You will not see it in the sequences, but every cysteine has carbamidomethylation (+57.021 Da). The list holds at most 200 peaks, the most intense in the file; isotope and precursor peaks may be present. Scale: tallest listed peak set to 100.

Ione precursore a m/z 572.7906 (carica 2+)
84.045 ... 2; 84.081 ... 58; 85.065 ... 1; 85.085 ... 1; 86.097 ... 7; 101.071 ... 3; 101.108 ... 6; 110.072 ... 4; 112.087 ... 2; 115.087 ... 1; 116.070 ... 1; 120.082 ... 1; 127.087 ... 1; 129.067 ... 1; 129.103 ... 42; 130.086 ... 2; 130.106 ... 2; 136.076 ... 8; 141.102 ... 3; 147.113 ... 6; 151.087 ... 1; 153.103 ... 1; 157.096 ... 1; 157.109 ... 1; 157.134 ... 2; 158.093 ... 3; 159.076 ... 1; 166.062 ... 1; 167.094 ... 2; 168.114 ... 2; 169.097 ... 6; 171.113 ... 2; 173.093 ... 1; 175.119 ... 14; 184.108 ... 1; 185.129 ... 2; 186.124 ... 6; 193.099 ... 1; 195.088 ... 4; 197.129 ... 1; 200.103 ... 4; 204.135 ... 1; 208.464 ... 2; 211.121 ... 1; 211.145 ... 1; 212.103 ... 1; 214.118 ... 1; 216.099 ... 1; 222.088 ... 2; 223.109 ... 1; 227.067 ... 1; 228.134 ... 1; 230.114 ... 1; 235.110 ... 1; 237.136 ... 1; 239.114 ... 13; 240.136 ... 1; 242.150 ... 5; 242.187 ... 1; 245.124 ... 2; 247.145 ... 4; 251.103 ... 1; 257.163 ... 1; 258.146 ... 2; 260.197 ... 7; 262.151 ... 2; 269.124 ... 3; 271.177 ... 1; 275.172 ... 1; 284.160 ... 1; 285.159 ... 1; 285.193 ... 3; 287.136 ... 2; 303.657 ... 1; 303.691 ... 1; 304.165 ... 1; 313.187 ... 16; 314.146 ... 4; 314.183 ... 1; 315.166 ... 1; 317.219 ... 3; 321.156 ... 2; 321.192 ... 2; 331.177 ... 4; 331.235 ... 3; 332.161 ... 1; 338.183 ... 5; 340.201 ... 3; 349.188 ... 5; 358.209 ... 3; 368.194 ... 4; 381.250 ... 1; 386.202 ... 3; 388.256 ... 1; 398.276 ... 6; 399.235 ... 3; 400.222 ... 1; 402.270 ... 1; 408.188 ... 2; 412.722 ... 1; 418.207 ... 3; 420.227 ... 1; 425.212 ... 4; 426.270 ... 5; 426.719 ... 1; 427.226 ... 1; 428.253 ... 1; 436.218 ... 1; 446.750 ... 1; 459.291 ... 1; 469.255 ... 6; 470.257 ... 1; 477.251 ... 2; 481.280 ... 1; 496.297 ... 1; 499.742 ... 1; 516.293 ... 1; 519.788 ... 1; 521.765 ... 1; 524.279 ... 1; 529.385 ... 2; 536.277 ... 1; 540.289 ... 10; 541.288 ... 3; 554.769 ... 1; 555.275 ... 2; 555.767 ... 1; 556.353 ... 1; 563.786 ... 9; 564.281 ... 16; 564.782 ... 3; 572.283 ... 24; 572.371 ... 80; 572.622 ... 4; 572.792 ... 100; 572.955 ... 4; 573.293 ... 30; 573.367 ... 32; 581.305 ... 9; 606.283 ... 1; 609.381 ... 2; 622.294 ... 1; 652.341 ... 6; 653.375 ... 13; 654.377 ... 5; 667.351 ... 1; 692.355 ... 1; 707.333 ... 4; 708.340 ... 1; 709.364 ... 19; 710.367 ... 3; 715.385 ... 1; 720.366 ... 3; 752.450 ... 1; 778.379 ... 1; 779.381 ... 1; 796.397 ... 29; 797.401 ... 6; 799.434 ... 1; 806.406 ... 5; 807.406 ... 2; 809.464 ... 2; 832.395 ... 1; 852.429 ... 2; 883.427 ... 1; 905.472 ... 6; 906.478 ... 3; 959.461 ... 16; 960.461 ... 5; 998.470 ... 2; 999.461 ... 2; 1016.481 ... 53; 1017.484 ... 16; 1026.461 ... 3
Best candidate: KGYSGAGVYSR - 99%
Chemical formula: C50H77N15O16 | Explained intensity: 55% | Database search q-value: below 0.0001 | Order not shown by the fragments: none
Interpreted peaks: 84.081 -> imm(K-NH3) | 85.085 -> imm(K-NH3) isotope | 101.071 -> int GA-CO | 101.108 -> a1+ | 112.087 -> imm(R-NH3) | 129.067 -> int GA | 129.103 -> int GV-CO | 130.106 -> int GV-CO isotope | 136.076 -> imm(Y) | 157.096 -> int GV | 157.109 -> y1-H2O+ | 158.093 -> y1-NH3+ | 168.114 -> b2-H2O+ | 169.097 -> b2-NH3+ | 175.119 -> y1+ | 186.124 -> b2+ | 216.099 -> int SGA | 223.109 -> int YS-CO | 228.134 -> int AGV | 245.124 -> y2-NH3+ | 251.103 -> int YS | 262.151 -> y2+ | 321.192 -> a3+ | 331.177 -> b3-H2O+ | 332.161 -> b3-NH3+ | 349.188 -> b3+ | 408.188 -> y3-NH3+ | 418.207 -> b4-H2O+ | 425.212 -> y3+ | 436.218 -> b4+ | 499.742 -> y10-H2O++ | 524.279 -> y4+ | 563.786 -> parent-H2O++ | 564.281 -> b6+ | 572.792 -> parent++ | 573.293 -> parent++ isotope | 581.305 -> y5+ | 652.341 -> y6+ | 709.364 -> y7+ | 710.367 -> y7+ isotope | 720.366 -> b8+ | 778.379 -> y8-H2O+ | 779.381 -> y8-H2O+ isotope | 796.397 -> y8+ | 797.401 -> y8+ isotope | 883.427 -> b9+ | 959.461 -> y9+ | 960.461 -> y9+ isotope | 998.470 -> y10-H2O+ | 999.461 -> y10-NH3+ | 1016.481 -> y10+ | 1017.484 -> y10+ isotope

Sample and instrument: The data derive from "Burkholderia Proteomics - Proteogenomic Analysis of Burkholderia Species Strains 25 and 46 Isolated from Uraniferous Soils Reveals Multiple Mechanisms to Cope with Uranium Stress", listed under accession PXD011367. Origin (species): Burkholderia sp. H5.7(2011). The sample: strain: SRS-46; genome: SAMN08567954; material: cells; treatment: untreated (no uranium); dose: 0 µM uranium; time: 1 day; medium: 4 M medium with 0.04% yeast extract. Proteins were subjected to digestion with trypsin. Mass spectrometer used: Q Exactive.